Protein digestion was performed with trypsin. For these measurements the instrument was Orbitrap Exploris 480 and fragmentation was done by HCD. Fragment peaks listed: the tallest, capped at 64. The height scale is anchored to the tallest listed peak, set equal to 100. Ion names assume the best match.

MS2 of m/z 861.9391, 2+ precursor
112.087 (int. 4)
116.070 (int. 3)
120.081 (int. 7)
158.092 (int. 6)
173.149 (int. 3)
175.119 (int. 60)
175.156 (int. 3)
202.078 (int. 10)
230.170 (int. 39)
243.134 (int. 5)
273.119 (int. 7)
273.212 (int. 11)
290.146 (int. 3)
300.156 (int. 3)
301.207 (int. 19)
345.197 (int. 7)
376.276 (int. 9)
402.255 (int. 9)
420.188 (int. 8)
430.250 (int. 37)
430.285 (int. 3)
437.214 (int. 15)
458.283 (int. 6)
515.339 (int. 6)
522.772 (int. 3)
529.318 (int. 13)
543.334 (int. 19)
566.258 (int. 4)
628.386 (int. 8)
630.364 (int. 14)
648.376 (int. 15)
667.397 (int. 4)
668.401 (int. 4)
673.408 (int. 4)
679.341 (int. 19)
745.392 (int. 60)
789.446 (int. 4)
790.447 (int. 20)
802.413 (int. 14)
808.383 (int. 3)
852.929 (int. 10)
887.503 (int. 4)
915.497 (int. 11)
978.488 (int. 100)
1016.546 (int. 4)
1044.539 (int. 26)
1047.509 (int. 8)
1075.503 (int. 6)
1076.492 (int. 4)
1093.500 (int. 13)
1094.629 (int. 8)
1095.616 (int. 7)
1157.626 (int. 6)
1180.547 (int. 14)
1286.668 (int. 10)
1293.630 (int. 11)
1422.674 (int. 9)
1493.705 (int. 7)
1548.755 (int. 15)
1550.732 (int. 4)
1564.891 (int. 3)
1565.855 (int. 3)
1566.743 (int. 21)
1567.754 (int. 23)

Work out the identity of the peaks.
[(978.488, "y8"), (175.119, "y1"), (745.392, "b5"), (230.170, "cleaved tag"), (430.250, "b2"), (1044.539, "b8"), (543.334, "b3"), (679.341, "y5"), (301.207, "b1"), (437.214, "y3"), (1548.755, "b12"), (630.364, "b4"), (1180.547, "y10"), (802.413, "b6"), (1293.630, "y11"), (273.212, "a1"), (915.497, "b7"), (1286.668, "b10"), (852.929, "p-H2O^2+"), (1422.674, "y12"), (402.255, "a2"), (420.188, "y3-NH3"), (120.081, "immonium F"), (273.119, "y2-NH3"), (1157.626, "b9"), (1075.503, "y9-H2O"), (158.092, "y1-NH3"), (515.339, "a3"), (243.134, "int(EL)"), (112.087, "immonium R-NH3"), (1076.492, "y9-NH3"), (1016.546, "a8"), (887.503, "a7"), (566.258, "y4"), (290.146, "y2"), (300.156, "int(GLE)"), (808.383, "y6")]

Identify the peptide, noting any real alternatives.
[TMT6plex]-AELSN[Deamidated]GLELEFDR
Estimated confidence: 99%
Competing matches: none

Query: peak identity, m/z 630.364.
Ion b4 is the peak at m/z 630.364: the first 4 residues (AELS), charge 1+.